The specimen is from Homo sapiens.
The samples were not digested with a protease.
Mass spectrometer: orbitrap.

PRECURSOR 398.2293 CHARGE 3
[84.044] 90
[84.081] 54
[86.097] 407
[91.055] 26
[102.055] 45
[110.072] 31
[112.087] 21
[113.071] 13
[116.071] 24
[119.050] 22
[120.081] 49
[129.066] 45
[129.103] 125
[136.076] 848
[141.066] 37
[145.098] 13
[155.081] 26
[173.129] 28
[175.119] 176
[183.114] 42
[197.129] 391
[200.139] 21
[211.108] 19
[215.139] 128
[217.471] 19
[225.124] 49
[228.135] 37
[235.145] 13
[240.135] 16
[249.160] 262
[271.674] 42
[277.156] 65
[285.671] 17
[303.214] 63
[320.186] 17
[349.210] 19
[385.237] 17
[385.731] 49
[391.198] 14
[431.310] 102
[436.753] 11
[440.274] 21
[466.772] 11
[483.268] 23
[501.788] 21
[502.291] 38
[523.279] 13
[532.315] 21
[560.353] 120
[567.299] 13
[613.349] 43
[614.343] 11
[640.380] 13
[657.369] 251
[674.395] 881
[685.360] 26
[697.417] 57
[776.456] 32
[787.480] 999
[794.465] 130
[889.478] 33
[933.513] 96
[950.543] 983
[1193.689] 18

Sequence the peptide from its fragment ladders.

A neutral mass of 1191.666 Da follows from the precursor at m/z 398.2293 with charge 3+.

y series read C-terminus first; origin at water plus a proton (19.018):
y1 175.119: +156.101 = R
y2 303.214: +128.095 = K
y3 431.310: +128.096 = K
y4 560.353: +129.043 = E
y5 674.395: +114.042 = N
y6 787.480: +113.085 = L/I
y7 950.543: +163.063 = Y
Gap between the last y ion and the whole peptide (MH+): 242.13 = possibly E + L/I, or K + N (order not shown)

The steps fix <gap 242.13>YLNEKKR, where a mass stands for residues that they leave open. L = Leu or Ile.

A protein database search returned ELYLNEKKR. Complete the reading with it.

- EL: calculated 242.127, observed 242.13
The peptide's calculated mass is 1191.661 Da.

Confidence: almost certain
Interpreted peaks: 84.044 = immonium E-H2O; 84.081 = immonium K-NH3; 86.097 = immonium L/I; 102.055 = a_1; 112.087 = immonium R-NH3; 136.076 = immonium Y; 175.119 = y_1; 200.139 = int LN-CO; 215.139 = a_2; 225.124 = b_2-H2O; 228.135 = int LN; 249.160 = int LY-CO; 271.674 = y_4-H2O²⁺; 277.156 = int LY; 303.214 = y_2; 385.237 = y_6-H2O²⁺; 385.731 = y_6-NH3²⁺; 391.198 = int YLN; 431.310 = y_3; 466.772 = y_7-H2O²⁺; 532.315 = y_8²⁺; 560.353 = y_4; 657.369 = y_5-NH3; 674.395 = y_5; 787.480 = y_6; 933.513 = y_7-NH3; 950.543 = y_7